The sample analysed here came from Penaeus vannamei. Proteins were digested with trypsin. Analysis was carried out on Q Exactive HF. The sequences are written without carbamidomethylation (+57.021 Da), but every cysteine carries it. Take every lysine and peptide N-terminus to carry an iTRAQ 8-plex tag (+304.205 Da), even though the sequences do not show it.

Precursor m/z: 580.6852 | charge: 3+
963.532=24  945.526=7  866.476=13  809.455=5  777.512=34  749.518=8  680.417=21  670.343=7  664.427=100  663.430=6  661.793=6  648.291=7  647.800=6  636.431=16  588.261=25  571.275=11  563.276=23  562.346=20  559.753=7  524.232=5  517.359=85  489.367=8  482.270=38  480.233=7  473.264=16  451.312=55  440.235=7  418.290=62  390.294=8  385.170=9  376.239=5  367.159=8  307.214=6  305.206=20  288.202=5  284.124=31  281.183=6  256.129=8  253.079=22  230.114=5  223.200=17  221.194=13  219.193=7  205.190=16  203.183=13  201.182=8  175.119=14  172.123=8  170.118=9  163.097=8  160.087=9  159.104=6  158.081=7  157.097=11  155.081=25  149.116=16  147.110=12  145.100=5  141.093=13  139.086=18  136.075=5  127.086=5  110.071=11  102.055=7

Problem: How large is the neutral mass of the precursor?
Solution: Take the m/z, subtract 1.00728, multiply what remains by 3, and you get 1739.034 Da.

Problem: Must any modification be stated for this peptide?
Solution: Modifications to report: none.

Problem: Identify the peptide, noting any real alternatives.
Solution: LVFLPGETQK
Probability correct: 0.99

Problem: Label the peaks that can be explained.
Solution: 451.312 = y1, 680.417 = y3, 809.455 = y4, 866.476 = y5, 963.532 = y6, 482.270 = y6^2+, 418.290 = b1, 517.359 = b2, 664.427 = b3, 777.512 = b4, 562.346 = y2-NH3, 945.526 = y6-H2O, 473.264 = y6-H2O^2+, 390.294 = a1, 489.367 = a2, 636.431 = a3, 749.518 = a4, 127.086 = internal PG-CO, 155.081 = internal PG, 284.124 = internal PGE, 385.170 = internal PGET, 102.055 = immonium E

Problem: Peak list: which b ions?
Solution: b1, b2, b3 and b4.

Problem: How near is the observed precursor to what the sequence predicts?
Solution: m/z (calc) = 580.6887; error = -6.0 ppm.